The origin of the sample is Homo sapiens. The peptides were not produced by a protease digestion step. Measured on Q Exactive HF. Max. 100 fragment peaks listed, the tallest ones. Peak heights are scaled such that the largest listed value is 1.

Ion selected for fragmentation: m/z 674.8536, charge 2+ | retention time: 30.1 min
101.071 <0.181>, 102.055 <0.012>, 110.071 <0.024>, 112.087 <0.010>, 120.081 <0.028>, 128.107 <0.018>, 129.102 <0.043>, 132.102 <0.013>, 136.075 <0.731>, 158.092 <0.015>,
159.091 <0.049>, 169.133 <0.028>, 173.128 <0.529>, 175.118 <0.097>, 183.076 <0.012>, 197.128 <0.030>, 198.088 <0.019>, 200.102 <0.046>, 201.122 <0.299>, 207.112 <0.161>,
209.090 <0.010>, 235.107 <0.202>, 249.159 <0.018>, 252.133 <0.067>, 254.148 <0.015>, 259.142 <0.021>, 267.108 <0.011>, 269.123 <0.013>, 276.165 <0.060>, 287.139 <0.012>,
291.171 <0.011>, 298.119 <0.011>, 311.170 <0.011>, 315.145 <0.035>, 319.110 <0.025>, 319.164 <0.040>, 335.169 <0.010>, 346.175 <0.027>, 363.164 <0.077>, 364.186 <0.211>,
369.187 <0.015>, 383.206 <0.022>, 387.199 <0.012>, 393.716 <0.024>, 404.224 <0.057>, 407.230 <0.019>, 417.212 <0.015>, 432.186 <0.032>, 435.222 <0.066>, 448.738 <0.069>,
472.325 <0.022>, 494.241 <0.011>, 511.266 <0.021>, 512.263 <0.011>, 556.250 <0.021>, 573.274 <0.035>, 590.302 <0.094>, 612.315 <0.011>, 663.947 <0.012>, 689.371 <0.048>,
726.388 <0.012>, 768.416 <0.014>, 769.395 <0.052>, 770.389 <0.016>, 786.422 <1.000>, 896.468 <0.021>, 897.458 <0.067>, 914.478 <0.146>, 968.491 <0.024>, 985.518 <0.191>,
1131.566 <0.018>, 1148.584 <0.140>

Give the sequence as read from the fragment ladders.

From precursor m/z 674.8536 and charge 2+, the neutral mass comes to 1347.693 Da.

Start at 19.018 (water plus a proton) and follow the y series from the C-terminus:
y1 175.118: +156.100 = R
y2 276.165: +101.047 = T
y3 404.224: +128.059 = Q
y4 590.302: +186.078 = W
y5 689.371: +99.069 = V
y6 786.422: +97.051 = P
y7 914.478: +128.056 = Q
y8 985.518: +71.040 = A
y9 1148.584: +163.066 = Y
Delta (MH+ - last y): 200.12 = maybe L/I + S, or T + V; order not shown

We read the b series from the N-terminus, starting from a proton (1.007):
b2 201.122: +200.115 = maybe L/I + S, or T + V; order not shown
b3 364.186: +163.064 = Y
b4 435.222: +71.036 = A

These singly charged ions give only part of the sequence: <gap 200.115>YAQPVWQTR.

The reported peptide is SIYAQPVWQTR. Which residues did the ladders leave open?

SI weighs 200.116, for the gap of 200.115.
Peptide mass: 1347.694 Da (calculated).

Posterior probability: 99%
Peak identities: 786.422 (y6), 136.075 (immonium Y), 173.128 (a2), 201.122 (b2), 364.186 (b3), 235.107 (int(YA)), 985.518 (y8), 101.071 (immonium Q), 207.112 (int(YA-CO)), 914.478 (y7), 1148.584 (y9), 175.118 (y1), 590.302 (y4), 363.164 (int(YAQ)), 448.738 (y7-H2O(2+)), 897.458 (y7-NH3), 435.222 (b4), 276.165 (y2), 404.224 (y3), 769.395 (y6-NH3), 159.091 (immonium W), 689.371 (y5), 200.102 (int(AQ)), 315.145 (int(WQ)), 573.274 (y4-NH3), 197.128 (int(PV)), 169.133 (int(PV-CO)), 346.175 (b3-H2O), 393.716 (y6(2+)), 968.491 (y8-NH3), 383.206 (int(PVW)), 259.142 (y2-NH3), 511.266 (int(QPVW)), 896.468 (y7-H2O), 407.230 (a4), 158.092 (y1-NH3), 417.212 (b4-H2O), 768.416 (y6-H2O), 387.199 (y3-NH3), 612.315 (int(PVWQT)), 112.087 (immonium R-NH3)